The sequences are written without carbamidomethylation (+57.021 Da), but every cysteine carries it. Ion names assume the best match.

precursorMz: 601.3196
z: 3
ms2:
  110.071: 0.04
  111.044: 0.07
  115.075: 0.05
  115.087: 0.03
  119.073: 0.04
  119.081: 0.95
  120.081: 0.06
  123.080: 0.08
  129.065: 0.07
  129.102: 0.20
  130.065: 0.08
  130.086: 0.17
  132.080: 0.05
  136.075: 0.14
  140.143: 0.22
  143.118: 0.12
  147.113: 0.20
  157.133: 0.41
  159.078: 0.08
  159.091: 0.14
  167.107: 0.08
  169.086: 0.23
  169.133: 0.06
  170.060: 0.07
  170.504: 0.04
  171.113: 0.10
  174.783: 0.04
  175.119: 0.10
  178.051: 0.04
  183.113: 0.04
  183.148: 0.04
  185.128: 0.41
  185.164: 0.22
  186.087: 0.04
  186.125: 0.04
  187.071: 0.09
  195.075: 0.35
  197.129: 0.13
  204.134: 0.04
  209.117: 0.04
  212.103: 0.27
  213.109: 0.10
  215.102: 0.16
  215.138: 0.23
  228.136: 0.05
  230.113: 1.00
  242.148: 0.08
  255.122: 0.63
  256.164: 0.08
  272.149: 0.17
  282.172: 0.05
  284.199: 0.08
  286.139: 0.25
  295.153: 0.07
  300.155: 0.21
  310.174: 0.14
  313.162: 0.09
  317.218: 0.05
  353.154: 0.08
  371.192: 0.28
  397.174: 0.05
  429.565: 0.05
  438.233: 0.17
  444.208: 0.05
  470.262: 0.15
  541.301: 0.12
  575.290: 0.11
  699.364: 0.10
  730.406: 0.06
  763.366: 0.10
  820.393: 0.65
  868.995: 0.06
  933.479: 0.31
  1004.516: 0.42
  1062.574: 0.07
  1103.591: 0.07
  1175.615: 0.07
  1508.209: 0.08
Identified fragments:
y1+ 147.113
y2+ 310.174
y4+ 438.233
y5+ 575.290
y7+ 763.366
y8+ 820.393
y9+ 933.479
y10+ 1004.516
y11+ 1103.591
b2+ 230.113
b4+ 444.208
b7+ 699.364
y1-H2O+ 129.102
y1-NH3+ 130.086
b2-H2O+ 212.103
int(AVA) 242.148
int(ALA) 256.164
int(VDA) 286.139
int(DAL) 300.155
int(SHGA) 353.154
int(DALA) 371.192
imm. H 110.071
imm. Y 136.075
Suggested sequence: TQVDALAVAIGTSHGAYK [confident]
Calculated mass: 1800.9370 Da | Precursor mass error: -0.0 ppm | Bonds covered: 11 of 17 | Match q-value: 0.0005 | Protein: Fructose-1,6-bisphosphate aldolase (cbbA, Q8VW88) | Protein's organism: Synechococcus elongatus | Observed mass: 1800.937 Da

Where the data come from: In terms of species, the sample is from Synechococcus elongatus PCC 7942 = FACHB-805. Recorded for this sample: strain: PCC 7942; material: cells; genotype: sucrose export strain (CscB-SPS); extract: streptavidin-enriched biotinylated proteins; comparison: NblS-APEX2 bait versus parent strain without fusion. The proteins were cleaved with trypsin. The data come from Q Exactive. These are deconvoluted peaks, so an ion of higher charge, the precursor included, can appear at its 1+ m/z.